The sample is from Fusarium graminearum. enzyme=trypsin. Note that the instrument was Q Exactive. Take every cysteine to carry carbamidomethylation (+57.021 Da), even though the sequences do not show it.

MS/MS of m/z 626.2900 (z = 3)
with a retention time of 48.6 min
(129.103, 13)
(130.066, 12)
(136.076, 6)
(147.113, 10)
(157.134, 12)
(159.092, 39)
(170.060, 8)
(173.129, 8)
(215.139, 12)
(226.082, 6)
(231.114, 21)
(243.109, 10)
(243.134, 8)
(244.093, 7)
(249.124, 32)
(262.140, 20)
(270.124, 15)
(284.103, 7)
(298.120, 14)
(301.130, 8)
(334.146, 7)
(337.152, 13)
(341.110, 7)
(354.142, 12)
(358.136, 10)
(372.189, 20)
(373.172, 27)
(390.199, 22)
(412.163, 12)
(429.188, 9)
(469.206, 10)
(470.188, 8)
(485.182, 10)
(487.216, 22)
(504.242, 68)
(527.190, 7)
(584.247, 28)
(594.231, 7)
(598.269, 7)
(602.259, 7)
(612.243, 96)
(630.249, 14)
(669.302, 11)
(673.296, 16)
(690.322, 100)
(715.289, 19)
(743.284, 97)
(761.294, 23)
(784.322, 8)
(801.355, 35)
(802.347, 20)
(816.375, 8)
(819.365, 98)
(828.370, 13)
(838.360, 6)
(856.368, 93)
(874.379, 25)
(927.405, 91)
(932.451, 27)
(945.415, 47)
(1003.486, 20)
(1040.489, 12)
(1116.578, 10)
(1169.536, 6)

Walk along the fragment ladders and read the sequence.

Converting the precursor at m/z 626.2900 (3+) to neutral mass gives 1875.848 Da.

We read the y series from the C-terminus, starting from water plus a proton (19.018):
y1 147.113: +128.095 = K
y2 262.140: +115.027 = D
y3 390.199: +128.059 = Q
y4 504.242: +114.043 = N
y5 690.322: +186.080 = W
y6 819.365: +129.043 = E
y7 932.451: +113.086 = L/I
y8 1003.486: +71.035 = A
y9 1116.578: +113.092 = L/I
Last y ion to MH+: 760.28 = a stretch of undetermined residues

b series | from N-terminus | start H+ (1.007):
b ion 630.249: +629.242 = a stretch of undetermined residues
b ion 761.294: +131.045 = M
b ion 874.379: +113.085 = L/I
b ion 945.415: +71.036 = A

Result: [gap 629.242]MLALEWNQDK, incomplete where a mass is shown. L stands for leucine or isoleucine, which have the same mass.

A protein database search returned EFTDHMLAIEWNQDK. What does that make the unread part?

629.242: EFTDH, 629.245 by calculation
Total: 1875.846 Da calculated, 1875.848 Da from the precursor.

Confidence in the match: 99%
Explained peaks:
m/z 129.10: y1-H2O
m/z 147.11: y1
m/z 159.09: Imm-W
m/z 215.14: internal-IE-CO
m/z 243.11: internal-NQ
m/z 243.13: internal-IE
m/z 244.09: internal-QD
m/z 249.12: a2
m/z 262.14: y2
m/z 301.13: internal-WN
m/z 337.15: y5-NH3++
m/z 354.14: internal-TDH
m/z 358.14: internal-NQD
m/z 372.19: y3-H2O
m/z 373.17: y3-NH3
m/z 390.20: y3
m/z 429.19: internal-WNQ
m/z 485.18: internal-TDHM
m/z 487.22: y4-NH3
m/z 504.24: y4
m/z 602.26: a5
m/z 612.24: b5-H2O
m/z 630.25: b5
m/z 673.30: y5-NH3
m/z 690.32: y5
m/z 743.28: b6-H2O
m/z 761.29: b6
m/z 801.36: y6-H2O
m/z 819.37: y6
m/z 856.37: b7-H2O
m/z 874.38: b7
m/z 927.41: b8-H2O
m/z 932.45: y7
m/z 945.42: b8
m/z 1003.49: y8
m/z 1040.49: b9-H2O
m/z 1116.58: y9
m/z 1169.54: b10-H2O